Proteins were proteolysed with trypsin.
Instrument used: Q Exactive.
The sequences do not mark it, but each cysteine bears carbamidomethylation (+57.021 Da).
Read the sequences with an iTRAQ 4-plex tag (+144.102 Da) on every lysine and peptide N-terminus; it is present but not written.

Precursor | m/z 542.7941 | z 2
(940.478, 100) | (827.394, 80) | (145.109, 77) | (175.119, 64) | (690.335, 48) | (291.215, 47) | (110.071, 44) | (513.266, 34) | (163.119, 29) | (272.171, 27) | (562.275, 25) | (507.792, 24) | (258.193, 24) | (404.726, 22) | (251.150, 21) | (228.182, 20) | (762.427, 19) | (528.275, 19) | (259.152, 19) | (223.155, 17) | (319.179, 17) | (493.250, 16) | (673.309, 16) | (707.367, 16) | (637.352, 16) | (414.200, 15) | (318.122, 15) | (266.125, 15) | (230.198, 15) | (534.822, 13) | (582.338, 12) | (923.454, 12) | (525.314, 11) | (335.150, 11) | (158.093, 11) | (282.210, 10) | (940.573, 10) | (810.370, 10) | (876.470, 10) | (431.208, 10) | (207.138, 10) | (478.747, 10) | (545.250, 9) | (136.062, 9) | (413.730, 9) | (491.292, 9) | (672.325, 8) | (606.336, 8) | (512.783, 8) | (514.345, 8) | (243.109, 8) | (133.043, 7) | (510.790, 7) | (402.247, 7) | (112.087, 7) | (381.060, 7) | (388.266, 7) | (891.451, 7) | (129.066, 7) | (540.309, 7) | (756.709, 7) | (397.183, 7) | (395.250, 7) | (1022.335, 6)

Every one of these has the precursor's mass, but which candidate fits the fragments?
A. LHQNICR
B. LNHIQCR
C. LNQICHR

A, LHQNICR. Number of matched b and y ions: 10 for A, 5 for B and 4 for C.

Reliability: 99%
Peak annotations:
| m/z | ion |
|---|---|
| 175.12 | y_1 |
| 335.15 | y_2 |
| 562.28 | y_4 |
| 690.34 | y_5 |
| 827.39 | y_6 |
| 414.20 | y_6 2+ |
| 258.19 | b_1 |
| 395.25 | b_2 |
| 637.35 | b_4 |
| 319.18 | b_4 2+ |
| 158.09 | y_1-NH3 |
| 318.12 | y_2-NH3 |
| 431.21 | y_3-NH3 |
| 545.25 | y_4-NH3 |
| 673.31 | y_5-NH3 |
| 810.37 | y_6-NH3 |
| 230.20 | a_1 |
| 493.25 | internal HQNI |
| 110.07 | imm(H) |
| 112.09 | imm(R-NH3) |
| 133.04 | imm(C(cam)) |
| 145.11 | cleaved tag |